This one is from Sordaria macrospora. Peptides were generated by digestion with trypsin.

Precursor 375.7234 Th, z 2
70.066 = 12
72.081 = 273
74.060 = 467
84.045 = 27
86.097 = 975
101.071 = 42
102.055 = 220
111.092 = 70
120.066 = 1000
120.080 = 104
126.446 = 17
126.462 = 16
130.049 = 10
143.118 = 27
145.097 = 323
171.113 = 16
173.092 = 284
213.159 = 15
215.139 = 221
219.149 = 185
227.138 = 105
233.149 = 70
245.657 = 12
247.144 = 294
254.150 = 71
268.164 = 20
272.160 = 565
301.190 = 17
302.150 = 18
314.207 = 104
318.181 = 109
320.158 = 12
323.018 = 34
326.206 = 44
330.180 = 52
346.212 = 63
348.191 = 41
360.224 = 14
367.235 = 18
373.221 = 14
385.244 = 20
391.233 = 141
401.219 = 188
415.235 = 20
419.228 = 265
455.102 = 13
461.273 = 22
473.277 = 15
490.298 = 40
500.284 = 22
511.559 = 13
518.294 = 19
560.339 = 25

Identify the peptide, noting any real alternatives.
TAVFVLT
Certainty: probable, 95%

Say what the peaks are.
120.066  y1 +T
233.149  y2 +L
173.092  b2 +TA
272.160  b3 +V
419.228  b4 +F
518.294  b5 +V
102.055  y1-H2O
215.139  y2-H2O
314.207  y3-H2O
461.273  y4-H2O
560.339  y5-H2O
254.150  b3-H2O
401.219  b4-H2O
500.284  b5-H2O
74.060  a1
145.097  a2
391.233  a4
490.298  a5
143.118  int AV-CO
171.113  int AV
213.159  int VL
219.149  int VF-CO
247.144  int VF
318.181  int AVF
346.212  int VFV
72.081  immonium V
86.097  immonium L/I
120.080  immonium F

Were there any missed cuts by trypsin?
No, none.

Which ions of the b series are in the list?
b2, b3, b4 and b5.

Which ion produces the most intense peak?
m/z 120.066, ion y1, the last residue (T), charge 1+.

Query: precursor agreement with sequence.
Calculation gives m/z 375.7234, hence an error of -0.1 ppm.